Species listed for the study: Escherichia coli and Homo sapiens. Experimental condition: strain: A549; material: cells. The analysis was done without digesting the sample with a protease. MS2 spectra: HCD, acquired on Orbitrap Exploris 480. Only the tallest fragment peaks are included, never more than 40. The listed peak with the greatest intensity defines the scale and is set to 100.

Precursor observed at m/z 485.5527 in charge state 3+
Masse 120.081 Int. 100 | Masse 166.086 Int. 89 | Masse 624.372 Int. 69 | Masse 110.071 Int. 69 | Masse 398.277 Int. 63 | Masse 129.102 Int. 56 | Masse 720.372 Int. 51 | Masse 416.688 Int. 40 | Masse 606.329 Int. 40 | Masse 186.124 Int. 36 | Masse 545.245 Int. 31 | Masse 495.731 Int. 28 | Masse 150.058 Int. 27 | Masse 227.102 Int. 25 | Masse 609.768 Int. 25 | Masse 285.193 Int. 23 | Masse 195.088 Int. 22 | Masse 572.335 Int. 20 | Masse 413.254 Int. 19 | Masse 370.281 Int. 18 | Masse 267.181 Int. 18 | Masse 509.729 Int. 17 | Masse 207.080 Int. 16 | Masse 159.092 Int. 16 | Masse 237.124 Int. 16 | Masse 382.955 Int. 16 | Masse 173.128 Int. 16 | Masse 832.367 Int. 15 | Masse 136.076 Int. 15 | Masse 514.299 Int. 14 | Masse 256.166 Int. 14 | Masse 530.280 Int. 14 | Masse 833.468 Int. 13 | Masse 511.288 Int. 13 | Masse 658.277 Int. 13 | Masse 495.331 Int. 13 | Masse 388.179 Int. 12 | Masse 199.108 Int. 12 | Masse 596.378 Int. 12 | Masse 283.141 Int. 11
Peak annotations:
166.086  y1 +F
237.124  y2 +A
195.088  b2 +HG
388.179  b8++
832.367  b9 +G
416.688  b9++
509.729  b10++ +W
545.245  b11++ +A
609.768  b12++ +E
110.071  imm(H)
120.081  imm(F)
159.092  imm(W)
Best match: HGLGDTGHGWAEAF [99%]
Modified residues: none | Calculated monoisotopic mass: 1453.6375 Da | Mass error: -0.8 ppm | Protein match: Acyl-protein thioesterase 1 (LYPLA1, O75608) | Location: 28-41 | Protein's organism: Homo sapiens | Precursor neutral mass: 1453.636 Da | Stretches of unproven order: H1-G2, L3-H8
Further peaks fit a co-eluting peptide: GKVIPELNGKLTGM [z=3] - y1 150.058, b2 186.124, y2 207.080, b3 285.193, b4 398.277, b5 495.331, y6 606.329, b6 624.372, y7 720.372